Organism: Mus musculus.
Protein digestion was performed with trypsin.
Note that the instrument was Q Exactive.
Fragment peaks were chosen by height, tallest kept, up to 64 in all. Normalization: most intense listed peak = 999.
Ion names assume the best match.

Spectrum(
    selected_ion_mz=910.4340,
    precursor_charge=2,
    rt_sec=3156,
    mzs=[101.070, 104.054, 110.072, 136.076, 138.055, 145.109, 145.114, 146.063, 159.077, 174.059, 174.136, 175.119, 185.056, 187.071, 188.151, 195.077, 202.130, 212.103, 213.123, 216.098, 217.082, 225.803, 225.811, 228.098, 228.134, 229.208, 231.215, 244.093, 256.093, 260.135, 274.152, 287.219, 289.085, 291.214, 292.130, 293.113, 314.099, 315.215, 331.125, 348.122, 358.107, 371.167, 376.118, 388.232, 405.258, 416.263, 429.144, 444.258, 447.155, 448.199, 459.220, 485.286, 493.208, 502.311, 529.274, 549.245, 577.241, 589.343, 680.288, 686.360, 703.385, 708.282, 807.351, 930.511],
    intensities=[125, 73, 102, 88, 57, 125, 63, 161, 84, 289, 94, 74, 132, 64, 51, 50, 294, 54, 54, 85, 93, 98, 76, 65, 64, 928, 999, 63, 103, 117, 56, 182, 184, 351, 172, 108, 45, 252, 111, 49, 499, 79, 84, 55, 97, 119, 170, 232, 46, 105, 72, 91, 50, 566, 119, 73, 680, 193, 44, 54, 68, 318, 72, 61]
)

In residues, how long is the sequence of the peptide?
Residues: 15.

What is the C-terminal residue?
That is lysine (K).

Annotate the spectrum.
291.21 -> y1+ +K[+144.1021], 405.26 -> y2+ +N, 502.31 -> y3+ +P, 589.34 -> y4+ +S, 703.39 -> y5+ +N, 930.51 -> y7+ +NL, 174.06 -> b1+ +[+42.0106]-M, 289.09 -> b2+ +D, 376.12 -> b3+ +S, 447.16 -> b4+ +A, 388.23 -> y2-NH3+, 485.29 -> y3-NH3+, 686.36 -> y5-NH3+, 358.11 -> b3-H2O+, 429.14 -> b4-H2O+, 146.06 -> a1+, 348.12 -> a3+, 331.13 -> int SQD, 101.07 -> Q immonium, 104.05 -> M immonium, 145.11 -> tag ion

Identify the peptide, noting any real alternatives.
[+42.0106]-MDSASQDINLNSPNK[+144.1021]
P(correct): 0.99

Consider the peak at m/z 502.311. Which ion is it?
Ion: y3+. m/z: 502.311. Corresponds to the last 3 residues (PNK), charge 1+.

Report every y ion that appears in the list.
y1, y2, y3, y4, y5 and y7.

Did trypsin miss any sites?
There are none.